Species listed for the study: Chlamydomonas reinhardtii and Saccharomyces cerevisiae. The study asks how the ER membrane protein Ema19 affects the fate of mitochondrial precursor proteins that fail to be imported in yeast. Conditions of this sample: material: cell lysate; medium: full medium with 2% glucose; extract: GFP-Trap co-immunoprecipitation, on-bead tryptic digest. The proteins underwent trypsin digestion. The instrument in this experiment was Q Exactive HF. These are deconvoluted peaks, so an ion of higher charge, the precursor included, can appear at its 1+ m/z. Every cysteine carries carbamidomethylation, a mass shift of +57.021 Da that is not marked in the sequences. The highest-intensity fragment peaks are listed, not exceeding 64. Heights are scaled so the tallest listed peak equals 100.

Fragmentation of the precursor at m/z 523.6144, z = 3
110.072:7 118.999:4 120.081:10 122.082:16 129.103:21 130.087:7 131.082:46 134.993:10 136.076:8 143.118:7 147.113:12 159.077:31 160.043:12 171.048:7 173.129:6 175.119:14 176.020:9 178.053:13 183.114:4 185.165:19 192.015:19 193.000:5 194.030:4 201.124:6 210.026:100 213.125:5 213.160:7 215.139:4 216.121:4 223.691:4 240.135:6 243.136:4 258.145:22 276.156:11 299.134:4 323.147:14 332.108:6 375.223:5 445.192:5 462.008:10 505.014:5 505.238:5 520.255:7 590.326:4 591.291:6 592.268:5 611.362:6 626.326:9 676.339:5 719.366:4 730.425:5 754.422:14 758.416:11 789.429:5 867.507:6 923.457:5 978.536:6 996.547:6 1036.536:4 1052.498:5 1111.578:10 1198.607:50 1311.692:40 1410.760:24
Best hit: SAVLSDEIKNHVEK
How sure: 99%
Other candidates: none in contention
Modified residues: none | Calculated mass: 1567.8206 Da | Mass error: +0.5 ppm | Bonds covered: 11 of 13 | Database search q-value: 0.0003 | Protein: UPF0744 protein YSC83 (YSC83, P32792) | Position in protein: 24-37 | Protein's organism: Saccharomyces cerevisiae | Observed mass: 1567.821 Da
Identified fragments: 147.113 = y1 +K, 276.156 = y2 +E, 375.223 = y3 +V, 626.326 = y5 +NH, 754.422 = y6 +K, 867.507 = y7 +I, 996.547 = y8 +E, 1111.578 = y9 +D, 1198.607 = y10 +S, 1311.692 = y11 +L, 1410.760 = y12 +V, 159.077 = b2 +SA, 258.145 = b3 +V, 129.103 = y1-18, 130.087 = y1-17, 978.536 = y8-18, 591.291 = y10-17^2, 240.135 = b3-18, 131.082 = a2, 173.129 = int(LS-28), 183.114 = int(LS-18), 185.165 = int(VL-28), 201.124 = int(LS), 213.160 = int(VL), 215.139 = int(EI-28), 243.136 = int(EI), 332.108 = int(SDE), 445.192 = int(LSDE), 110.072 = imm. H